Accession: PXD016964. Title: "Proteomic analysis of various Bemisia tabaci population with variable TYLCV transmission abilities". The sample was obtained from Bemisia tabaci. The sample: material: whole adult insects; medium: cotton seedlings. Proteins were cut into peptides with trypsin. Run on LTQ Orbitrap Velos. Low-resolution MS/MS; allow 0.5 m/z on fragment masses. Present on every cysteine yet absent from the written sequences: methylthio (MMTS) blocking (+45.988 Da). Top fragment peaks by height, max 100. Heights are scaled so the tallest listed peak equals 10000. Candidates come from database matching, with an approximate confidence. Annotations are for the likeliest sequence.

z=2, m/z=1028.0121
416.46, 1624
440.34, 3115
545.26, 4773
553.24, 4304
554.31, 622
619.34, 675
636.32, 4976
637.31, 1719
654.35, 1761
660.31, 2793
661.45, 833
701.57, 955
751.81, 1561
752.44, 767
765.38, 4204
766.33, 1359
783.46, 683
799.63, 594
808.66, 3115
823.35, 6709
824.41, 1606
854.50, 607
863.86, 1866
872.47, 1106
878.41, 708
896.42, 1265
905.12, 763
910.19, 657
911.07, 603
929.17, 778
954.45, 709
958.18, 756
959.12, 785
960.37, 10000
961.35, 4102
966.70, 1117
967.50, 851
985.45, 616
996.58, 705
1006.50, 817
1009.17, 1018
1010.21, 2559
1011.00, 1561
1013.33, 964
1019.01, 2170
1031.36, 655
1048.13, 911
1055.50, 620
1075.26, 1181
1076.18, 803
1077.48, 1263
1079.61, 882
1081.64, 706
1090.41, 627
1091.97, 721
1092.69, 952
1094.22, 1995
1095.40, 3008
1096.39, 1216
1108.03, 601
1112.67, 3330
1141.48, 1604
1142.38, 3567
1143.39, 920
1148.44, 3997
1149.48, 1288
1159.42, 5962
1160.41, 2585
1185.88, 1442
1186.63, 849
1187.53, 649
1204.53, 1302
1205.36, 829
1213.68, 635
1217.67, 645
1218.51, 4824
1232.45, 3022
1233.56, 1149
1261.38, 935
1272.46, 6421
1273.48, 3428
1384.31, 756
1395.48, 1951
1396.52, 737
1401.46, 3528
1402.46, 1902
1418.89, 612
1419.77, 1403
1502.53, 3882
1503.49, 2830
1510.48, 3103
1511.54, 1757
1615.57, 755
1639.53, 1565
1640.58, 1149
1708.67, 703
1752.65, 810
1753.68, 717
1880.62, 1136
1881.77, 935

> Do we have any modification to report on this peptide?
Yes. Modification entry: cyclisation to pyroglutamate on the N-terminus.

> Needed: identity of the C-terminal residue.
Arginine, i.e. R.

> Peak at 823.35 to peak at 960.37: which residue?
The residue mass of histidine (H) is 137.06, which matches the gap of 137.02.

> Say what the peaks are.
545.26 y4+; 660.31 y5+; 823.35 y6+; 960.37 y7+; 1031.36 y8+; 1159.42 y9+; 1272.46 y10+; 1401.46 y11+; 701.57 y11++; 1502.53 y12+; 751.81 y12++; 1615.57 y13+; 808.66 y13++; 872.47 y14++; 929.17 y15++; 440.34 b4+; 553.24 b5+; 654.35 b6+; 783.46 b7+; 896.42 b8+; 1095.40 b10+; 1232.45 b11+; 1395.48 b12+; 1510.48 b13+; 1639.53 b14+; 1752.65 b15+; 1880.62 b16+; 1013.33 y8-H2O+; 1141.48 y9-H2O+; 636.32 b6-H2O+; 765.38 b7-H2O+; 878.41 b8-H2O+; 1006.50 b9-H2O+; 1077.48 b10-H2O+; 1204.53 a11+; 1019.01 precursor-H2O++; 554.31 b5+ isotope; 661.45 y5+ isotope; 824.41 y6+ isotope; 961.35 y7+ isotope; 1096.39 b10+ isotope; 1160.41 y9+ isotope; 1233.56 b11+ isotope; 1273.48 y10+ isotope; 1396.52 b12+ isotope; 1402.46 y11+ isotope; 1503.49 y12+ isotope; 1511.54 b13+ isotope; 1640.58 b14+ isotope; 1753.68 b15+ isotope; 1881.77 b16+ isotope

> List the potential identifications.
(-17.03)-QSLQLTELQAHYDEIQR
Confidence: 0.99
Close rivals: none

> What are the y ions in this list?
y4, y5, y6, y7, y8, y9, y10, y11, y12, y13, y14 and y15.